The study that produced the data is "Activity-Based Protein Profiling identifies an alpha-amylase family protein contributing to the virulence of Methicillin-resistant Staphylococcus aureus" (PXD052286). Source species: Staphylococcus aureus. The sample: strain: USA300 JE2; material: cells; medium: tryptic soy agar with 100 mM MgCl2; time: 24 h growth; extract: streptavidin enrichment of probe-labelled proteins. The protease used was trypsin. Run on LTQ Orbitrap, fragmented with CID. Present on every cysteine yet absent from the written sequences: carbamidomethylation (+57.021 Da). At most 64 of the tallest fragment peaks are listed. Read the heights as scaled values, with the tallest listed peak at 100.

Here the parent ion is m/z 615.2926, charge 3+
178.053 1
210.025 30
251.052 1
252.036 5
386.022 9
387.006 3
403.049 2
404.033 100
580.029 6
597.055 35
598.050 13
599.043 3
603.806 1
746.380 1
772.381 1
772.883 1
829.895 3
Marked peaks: [(772.381, "y14^2"), (829.895, "y15^2 +D"), (772.883, "y14^2+i")]
Leading candidate: NADFDGDQMAVHVPLSK (confidence 0.60)
Precursor neutral mass: 1842.856 Da